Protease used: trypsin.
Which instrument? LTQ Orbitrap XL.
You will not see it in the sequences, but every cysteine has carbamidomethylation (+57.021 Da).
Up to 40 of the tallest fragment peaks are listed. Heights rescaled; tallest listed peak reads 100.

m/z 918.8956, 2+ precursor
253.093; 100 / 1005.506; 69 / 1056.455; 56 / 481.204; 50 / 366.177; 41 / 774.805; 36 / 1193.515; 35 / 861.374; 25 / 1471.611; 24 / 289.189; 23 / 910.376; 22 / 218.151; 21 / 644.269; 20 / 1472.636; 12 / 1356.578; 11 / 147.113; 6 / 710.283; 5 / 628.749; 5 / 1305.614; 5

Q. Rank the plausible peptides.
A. DHLDYHGSMEAYEAAK
Confidence: 0.99
Alternative assignments: none close

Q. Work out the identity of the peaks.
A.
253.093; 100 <b2> / 1005.506; 69 <n/a> / 1056.455; 56 <y10> / 481.204; 50 <b4> / 366.177; 41 <b3> / 774.805; 36 <b13²⁺> / 1193.515; 35 <y11> / 861.374; 25 <y15²⁺> / 1471.611; 24 <y13> / 289.189; 23 <y3> / 910.376; 22 <precursor-NH3²⁺> / 218.151; 21 <y2> / 644.269; 20 <b5> / 1472.636; 12 <n/a> / 1356.578; 11 <y12> / 147.113; 6 <y1> / 710.283; 5 <b12²⁺> / 628.749; 5 <b11²⁺> / 1305.614; 5 <n/a>

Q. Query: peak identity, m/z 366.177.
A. Peak m/z 366.177 -> b3: the first 3 residues (DHL), charge 1+.

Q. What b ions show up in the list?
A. b2, b3, b4, b5, b11, b12 and b13.